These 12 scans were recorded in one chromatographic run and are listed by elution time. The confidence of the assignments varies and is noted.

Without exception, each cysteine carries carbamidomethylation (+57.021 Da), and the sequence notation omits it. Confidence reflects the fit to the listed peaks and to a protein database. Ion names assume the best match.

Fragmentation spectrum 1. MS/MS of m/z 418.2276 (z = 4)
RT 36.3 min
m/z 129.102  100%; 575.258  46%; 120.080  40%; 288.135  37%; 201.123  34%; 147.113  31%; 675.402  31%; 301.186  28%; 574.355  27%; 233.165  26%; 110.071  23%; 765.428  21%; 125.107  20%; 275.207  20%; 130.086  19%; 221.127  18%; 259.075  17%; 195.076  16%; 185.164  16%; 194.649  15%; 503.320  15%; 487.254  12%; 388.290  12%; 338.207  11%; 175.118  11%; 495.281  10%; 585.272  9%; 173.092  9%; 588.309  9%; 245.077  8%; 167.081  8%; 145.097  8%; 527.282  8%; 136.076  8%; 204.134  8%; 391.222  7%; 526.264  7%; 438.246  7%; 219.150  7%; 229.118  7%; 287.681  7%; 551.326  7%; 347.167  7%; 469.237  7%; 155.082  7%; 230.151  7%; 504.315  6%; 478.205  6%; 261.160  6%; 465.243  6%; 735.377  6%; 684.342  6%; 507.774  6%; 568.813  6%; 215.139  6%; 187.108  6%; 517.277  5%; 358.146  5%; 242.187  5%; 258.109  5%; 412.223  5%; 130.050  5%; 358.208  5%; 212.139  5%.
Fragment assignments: 147.11 [y1] | 503.32 [y5] | 574.36 [y6] | 287.68 [y6++] | 675.40 [y7] | 338.21 [y7++] | 347.17 [b6++] | 129.10 [y1-H2O] | 130.09 [y1-NH3] | 187.11 [y4-NH3++] | 110.07 [Imm-H]
Possible identities:
#1 KDNTHPAEVTALGVSK as its M+3 isotope (confidence 80%)

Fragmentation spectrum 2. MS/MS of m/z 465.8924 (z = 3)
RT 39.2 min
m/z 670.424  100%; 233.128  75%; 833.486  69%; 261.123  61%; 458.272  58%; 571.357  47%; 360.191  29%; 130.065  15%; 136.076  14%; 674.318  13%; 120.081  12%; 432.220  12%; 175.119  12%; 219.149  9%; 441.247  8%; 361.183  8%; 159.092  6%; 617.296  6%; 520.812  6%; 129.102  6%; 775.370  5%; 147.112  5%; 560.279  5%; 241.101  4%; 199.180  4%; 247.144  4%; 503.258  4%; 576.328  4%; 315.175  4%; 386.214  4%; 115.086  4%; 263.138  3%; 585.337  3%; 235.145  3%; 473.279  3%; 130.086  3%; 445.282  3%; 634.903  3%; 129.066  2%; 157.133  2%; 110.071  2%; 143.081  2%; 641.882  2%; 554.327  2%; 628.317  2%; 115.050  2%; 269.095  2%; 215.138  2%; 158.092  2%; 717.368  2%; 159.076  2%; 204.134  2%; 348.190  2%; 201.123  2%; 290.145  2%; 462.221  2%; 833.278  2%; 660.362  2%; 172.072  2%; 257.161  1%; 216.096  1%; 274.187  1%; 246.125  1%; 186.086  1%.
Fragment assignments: 175.12 [y1] | 290.15 [y2] | 361.18 [y3] | 432.22 [y4] | 503.26 [y5] | 560.28 [y6] | 617.30 [y7] | 674.32 [y8] | 775.37 [y9] | 247.14 [b2] | 348.19 [b3] | 158.09 [y1-NH3] | 219.15 [a2] | 120.08 [Imm-F] | 159.09 [Imm-W]
Possible identities:
#1 VFTSWTGGGAAAS[Formyl]R (confidence 40%)

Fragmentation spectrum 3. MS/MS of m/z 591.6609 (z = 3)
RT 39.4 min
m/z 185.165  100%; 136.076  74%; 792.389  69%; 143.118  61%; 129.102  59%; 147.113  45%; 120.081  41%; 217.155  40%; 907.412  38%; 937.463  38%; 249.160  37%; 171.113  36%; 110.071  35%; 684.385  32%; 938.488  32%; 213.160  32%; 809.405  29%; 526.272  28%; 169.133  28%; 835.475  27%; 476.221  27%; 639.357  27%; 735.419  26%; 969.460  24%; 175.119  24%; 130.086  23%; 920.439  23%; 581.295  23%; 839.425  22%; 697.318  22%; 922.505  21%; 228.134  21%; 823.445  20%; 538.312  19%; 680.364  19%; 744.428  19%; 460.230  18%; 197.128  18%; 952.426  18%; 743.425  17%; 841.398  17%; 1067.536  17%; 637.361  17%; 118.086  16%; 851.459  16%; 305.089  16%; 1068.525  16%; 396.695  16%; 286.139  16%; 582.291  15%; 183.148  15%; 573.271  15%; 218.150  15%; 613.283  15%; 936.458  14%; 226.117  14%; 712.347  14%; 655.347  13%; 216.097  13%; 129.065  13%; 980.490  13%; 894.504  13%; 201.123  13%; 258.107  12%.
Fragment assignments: 147.11 [y1] | 526.27 [y6] | 639.36 [y7] | 851.46 [y9] | 744.43 [y15++] | 171.11 [b2] | 286.14 [b3] | 823.45 [b8] | 922.51 [b9] | 129.10 [y1-H2O] | 130.09 [y1-NH3] | 143.12 [a2] | 228.13 [int. IGG] | 538.31 [int. PARVN] | 110.07 [Imm-H]
Possible identities:
#1 GLDPARVNVP[Oxidation]VIGGHAGK (confidence 25%)
#2 GLDP[Oxidation]ARVNVPVIGGHAGK (confidence 15%)
Positional isomers that this scan does not fully resolve.

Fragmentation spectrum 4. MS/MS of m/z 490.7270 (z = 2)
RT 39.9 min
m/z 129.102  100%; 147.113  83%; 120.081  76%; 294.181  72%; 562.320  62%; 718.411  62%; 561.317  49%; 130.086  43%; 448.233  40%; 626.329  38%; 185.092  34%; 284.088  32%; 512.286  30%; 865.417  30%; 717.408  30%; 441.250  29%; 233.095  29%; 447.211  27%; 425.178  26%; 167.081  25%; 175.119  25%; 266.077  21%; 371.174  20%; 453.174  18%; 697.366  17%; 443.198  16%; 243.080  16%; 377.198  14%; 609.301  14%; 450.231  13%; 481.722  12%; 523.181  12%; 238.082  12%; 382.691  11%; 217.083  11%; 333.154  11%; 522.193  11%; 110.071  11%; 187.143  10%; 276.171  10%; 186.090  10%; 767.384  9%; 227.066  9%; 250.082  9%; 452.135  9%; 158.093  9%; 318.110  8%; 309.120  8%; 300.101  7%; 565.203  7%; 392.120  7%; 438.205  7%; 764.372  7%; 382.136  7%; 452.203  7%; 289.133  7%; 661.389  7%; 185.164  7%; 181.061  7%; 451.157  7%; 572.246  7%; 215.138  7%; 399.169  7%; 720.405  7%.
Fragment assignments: 147.11 [y1] | 294.18 [y2] | 441.25 [y3] | 512.29 [y4] | 626.33 [y5] | 697.37 [y6] | 865.42 [y8] | 227.07 [b2] | 284.09 [b3] | 129.10 [y1-H2O] | 130.09 [y1-NH3] | 276.17 [y2-H2O] | 609.30 [y5-NH3] | 266.08 [b3-H2O] | 451.16 [b5-H2O] | 522.19 [b6-H2O] | 523.18 [b6-NH3] | 481.72 [prec-H2O++] | 333.15 [int. NAF] | 120.08 [Imm-F]
Possible identities:
#1 DE[Dehydrated]GANAFFK (confidence 45%)
#2 D[Dehydrated]EGANAFFK (confidence 45%)
Positional isomers that this scan does not fully resolve.

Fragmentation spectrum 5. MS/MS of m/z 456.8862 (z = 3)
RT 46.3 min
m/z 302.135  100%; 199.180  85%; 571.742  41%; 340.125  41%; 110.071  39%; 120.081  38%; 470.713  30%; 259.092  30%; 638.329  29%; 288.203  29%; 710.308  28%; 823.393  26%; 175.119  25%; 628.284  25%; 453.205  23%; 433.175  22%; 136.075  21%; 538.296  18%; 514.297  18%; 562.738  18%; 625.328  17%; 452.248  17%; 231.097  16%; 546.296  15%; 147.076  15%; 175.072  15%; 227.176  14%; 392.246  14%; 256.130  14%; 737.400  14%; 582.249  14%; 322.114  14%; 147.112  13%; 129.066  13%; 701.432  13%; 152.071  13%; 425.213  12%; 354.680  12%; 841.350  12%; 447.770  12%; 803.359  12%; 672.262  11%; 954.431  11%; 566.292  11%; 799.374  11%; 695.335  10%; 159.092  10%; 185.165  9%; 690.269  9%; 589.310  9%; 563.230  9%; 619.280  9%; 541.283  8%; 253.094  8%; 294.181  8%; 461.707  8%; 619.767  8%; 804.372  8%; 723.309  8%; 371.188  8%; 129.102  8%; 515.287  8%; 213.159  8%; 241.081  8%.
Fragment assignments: 231.10 [y2] | 302.14 [y3] | 433.18 [y4] | 690.27 [y6] | 803.36 [y7] | 470.71 [y8++] | 571.74 [y10++] | 628.28 [y11++] | 227.18 [b2] | 566.29 [b5] | 672.26 [y6-H2O] | 461.71 [y8-H2O++] | 562.74 [y10-H2O++] | 563.23 [y10-NH3++] | 619.28 [y11-H2O++] | 619.77 [y11-NH3++] | 199.18 [a2] | 538.30 [a5] | 322.11 [int. SDH-H2O] | 340.13 [int. SDH] | 453.21 [int. LSDH] | 110.07 [Imm-H]
Possible identities:
#1 LLSDHIEQMAT[Dehydrated]E (confidence 60%)
#2 LLSDHIEQMATE[Dehydrated] (confidence 25%)
Positional isomers that this scan does not fully resolve.

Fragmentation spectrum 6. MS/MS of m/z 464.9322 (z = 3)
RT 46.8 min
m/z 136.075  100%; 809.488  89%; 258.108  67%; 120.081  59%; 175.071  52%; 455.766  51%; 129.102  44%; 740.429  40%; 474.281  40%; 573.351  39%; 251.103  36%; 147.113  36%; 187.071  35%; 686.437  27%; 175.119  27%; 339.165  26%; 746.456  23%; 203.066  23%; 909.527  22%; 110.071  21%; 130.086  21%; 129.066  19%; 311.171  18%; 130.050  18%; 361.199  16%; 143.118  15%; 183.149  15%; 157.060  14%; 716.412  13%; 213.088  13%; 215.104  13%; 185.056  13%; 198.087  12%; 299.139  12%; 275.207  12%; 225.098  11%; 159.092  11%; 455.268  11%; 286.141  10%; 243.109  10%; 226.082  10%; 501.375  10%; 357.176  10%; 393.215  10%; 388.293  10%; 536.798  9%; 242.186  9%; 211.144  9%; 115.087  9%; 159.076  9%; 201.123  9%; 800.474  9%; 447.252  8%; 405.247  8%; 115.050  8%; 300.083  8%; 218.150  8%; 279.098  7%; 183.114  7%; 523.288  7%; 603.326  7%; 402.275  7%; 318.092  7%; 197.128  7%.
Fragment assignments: 147.11 [y1] | 218.15 [y2] | 402.28 [y4] | 809.49 [y8] | 405.25 [y8++] | 129.07 [b2] | 129.10 [y1-H2O] | 130.09 [y1-NH3] | 201.12 [y2-NH3]
Possible identities:
#1 GAVDAAVPT[Dehydrated]NIIAAK (confidence 35%)

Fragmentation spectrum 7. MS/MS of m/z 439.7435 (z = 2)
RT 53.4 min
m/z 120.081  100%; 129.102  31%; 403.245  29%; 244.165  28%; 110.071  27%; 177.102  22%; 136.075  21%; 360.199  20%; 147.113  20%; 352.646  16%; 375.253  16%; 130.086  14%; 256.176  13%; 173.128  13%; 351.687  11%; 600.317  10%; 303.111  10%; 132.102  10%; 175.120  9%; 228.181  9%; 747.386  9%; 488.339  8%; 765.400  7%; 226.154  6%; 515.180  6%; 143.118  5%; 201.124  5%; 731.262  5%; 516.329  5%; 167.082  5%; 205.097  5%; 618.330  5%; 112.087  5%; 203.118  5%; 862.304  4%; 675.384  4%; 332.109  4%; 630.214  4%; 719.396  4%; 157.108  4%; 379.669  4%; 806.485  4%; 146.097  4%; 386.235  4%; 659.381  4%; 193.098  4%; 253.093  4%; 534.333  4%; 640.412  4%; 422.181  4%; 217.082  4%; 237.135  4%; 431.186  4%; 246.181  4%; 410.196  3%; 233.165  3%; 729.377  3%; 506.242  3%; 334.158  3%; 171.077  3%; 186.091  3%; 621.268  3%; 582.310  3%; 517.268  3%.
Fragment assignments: nothing assigned
Possible identities: not identified

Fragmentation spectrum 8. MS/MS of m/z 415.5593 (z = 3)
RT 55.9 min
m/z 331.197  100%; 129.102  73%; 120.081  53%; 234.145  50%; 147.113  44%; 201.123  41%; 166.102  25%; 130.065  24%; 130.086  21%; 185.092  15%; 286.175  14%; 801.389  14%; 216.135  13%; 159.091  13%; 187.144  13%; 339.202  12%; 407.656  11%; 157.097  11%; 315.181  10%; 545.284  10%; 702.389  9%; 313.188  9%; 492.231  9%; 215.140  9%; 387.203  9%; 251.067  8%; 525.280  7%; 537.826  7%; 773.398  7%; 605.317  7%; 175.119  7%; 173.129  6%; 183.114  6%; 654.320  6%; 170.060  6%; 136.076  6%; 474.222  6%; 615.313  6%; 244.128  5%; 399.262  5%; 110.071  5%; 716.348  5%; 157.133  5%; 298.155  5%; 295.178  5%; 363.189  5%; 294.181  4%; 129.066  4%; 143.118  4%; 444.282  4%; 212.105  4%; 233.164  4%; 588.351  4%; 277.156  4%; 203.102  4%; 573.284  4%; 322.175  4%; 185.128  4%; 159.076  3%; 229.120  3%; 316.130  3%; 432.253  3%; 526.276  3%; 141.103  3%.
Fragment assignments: 147.11 [y1] | 234.15 [y2] | 331.20 [y3] | 166.10 [y3++] | 444.28 [y4] | 702.39 [y6] | 229.12 [b2] | 654.32 [b5] | 801.39 [b6] | 129.10 [y1-H2O] | 130.09 [y1-NH3] | 216.14 [y2-H2O] | 313.19 [y3-H2O] | 157.10 [y3-H2O++] | 339.20 [b3-H2O] | 525.28 [b4-H2O] | 201.12 [a2] | 773.40 [a6] | 185.09 [int. PS] | 315.18 [int. KW] | 573.28 [int. KWE[Dehydrated]F] | 120.08 [Imm-F] | 159.09 [Imm-W]
Possible identities:
#1 DIKWE[Dehydrated]FIPSK (confidence 45%)
#2 D[Dehydrated]IKWEFIPSK (confidence 40%)
Positional isomers that this scan does not fully resolve.

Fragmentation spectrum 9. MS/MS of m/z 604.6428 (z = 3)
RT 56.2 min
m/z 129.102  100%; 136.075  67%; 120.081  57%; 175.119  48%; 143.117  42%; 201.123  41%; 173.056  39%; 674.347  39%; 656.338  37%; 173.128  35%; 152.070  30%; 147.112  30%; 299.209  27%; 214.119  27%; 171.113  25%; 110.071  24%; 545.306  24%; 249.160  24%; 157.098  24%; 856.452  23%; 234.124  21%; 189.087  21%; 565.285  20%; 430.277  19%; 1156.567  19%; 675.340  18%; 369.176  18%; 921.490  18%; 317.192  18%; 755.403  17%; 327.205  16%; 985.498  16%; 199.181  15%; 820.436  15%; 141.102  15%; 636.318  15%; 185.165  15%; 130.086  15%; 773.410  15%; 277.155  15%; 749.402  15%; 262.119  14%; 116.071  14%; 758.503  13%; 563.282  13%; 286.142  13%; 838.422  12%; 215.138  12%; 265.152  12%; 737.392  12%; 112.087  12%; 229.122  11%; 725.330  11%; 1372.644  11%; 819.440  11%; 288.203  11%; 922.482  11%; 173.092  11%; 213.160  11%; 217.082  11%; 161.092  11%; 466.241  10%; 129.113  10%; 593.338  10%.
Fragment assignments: nothing assigned
Possible identities: none found

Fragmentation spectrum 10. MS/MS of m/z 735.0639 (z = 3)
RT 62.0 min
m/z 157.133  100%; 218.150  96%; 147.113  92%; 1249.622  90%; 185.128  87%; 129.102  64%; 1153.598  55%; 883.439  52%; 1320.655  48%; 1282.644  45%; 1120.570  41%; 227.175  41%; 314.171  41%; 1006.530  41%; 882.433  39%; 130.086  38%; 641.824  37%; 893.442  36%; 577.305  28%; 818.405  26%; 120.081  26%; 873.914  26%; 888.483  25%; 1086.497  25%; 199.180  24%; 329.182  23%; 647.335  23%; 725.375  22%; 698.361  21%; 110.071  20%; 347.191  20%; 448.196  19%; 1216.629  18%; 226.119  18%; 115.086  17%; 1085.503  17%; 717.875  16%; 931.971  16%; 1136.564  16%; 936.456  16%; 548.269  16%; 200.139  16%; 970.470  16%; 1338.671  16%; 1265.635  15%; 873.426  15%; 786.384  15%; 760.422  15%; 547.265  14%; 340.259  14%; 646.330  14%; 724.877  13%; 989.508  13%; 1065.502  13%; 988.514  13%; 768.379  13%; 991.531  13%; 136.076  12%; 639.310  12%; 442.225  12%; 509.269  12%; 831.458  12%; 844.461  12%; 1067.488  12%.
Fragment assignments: 147.11 [y1] | 1216.63 [y10] | 818.41 [y15++] | 882.43 [y16++] | 931.97 [y17++] | 988.51 [y18++] | 227.18 [b2] | 340.26 [b3] | 129.10 [y1-H2O] | 130.09 [y1-NH3] | 873.43 [y16-H2O++] | 873.91 [y16-NH3++] | 199.18 [a2]
Possible identities:
#1 LLLVQTGSSSPCLDLSRLDK as its M+1 isotope (confidence 90%)
Chemical formula: C94H164N26O32S
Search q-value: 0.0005

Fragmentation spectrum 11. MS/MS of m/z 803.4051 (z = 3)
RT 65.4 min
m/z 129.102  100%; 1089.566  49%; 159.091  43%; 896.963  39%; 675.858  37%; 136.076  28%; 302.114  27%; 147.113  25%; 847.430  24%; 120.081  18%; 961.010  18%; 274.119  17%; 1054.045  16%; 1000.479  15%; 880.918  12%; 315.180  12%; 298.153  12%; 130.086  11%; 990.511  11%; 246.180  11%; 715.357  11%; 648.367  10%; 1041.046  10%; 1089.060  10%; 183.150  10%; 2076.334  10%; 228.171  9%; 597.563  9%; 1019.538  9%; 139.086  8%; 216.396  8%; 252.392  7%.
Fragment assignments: 147.11 [y1] | 246.18 [y2] | 648.37 [y6] | 675.86 [y12++] | 847.43 [y15++] | 896.96 [y16++] | 961.01 [y17++] | 1054.05 [y18++] | 302.11 [b2] | 715.36 [b5] | 880.92 [b14++] | 1000.48 [b17++] | 129.10 [y1-H2O] | 130.09 [y1-NH3] | 228.17 [y2-H2O] | 274.12 [a2] | 315.18 [int. WK] | 120.08 [Imm-F] | 136.08 [Imm-Y] | 159.09 [Imm-W]
Possible identities:
#1 DWWKVEVN[Deamidated]DRQGFVPAAYVK (confidence 85%)
Chemical formula: C113H162N28O31
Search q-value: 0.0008

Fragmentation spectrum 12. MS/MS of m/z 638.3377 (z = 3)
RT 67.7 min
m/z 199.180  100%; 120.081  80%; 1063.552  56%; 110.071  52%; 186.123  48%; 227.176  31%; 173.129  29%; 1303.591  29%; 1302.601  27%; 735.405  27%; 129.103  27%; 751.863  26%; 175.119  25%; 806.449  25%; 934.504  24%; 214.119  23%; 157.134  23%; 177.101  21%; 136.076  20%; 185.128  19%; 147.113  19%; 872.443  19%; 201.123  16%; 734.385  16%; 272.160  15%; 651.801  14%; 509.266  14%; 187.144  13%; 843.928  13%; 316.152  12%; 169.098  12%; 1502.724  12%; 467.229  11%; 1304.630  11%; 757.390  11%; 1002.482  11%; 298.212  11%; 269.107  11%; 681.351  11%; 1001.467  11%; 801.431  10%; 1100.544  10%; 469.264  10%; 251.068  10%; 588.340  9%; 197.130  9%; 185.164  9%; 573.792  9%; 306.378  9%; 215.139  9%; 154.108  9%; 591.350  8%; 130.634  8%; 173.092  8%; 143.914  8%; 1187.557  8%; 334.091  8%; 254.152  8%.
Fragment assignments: 147.11 [y1] | 757.39 [y6] | 872.44 [y7] | 1001.47 [y8] | 1100.54 [y9] | 1187.56 [y10] | 1302.60 [y11] | 651.80 [y11++] | 1502.72 [y13] | 751.86 [y13++] | 843.93 [y15++] | 227.18 [b2] | 298.21 [b3] | 129.10 [y1-H2O] | 199.18 [a2] | 254.15 [int. ALS-H2O] | 272.16 [int. ALS] | 316.15 [int. SID] | 110.07 [Imm-H]
Possible identities:
#1 LIALSIDSVEDHLAW[Oxidation]SK (confidence 55%)
#2 LIALSIDSVEDH[Oxidation]LAWSK (confidence 20%)
Positional isomers that this scan does not fully resolve.

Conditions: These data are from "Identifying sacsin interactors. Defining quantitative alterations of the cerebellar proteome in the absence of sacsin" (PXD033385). The study's record names Homo sapiens and Mus musculus. Mouse cerebellum lysed in 8 M urea, in-solution trypsin digestion, label-free nLC-ESI-MS/MS on Orbitrap Exploris 480; sacsin immunoprecipitation eluates from differentiated SH-SY5Y cells analysed on Q Exactive HF. Conditions of this sample: strain: C57BL/6; material: cerebellum; genotype: Sacs knockout; extract: whole tissue lysate (8 M urea); method: Orbitrap Exploris 480. enzyme=trypsin. These are HCD spectra.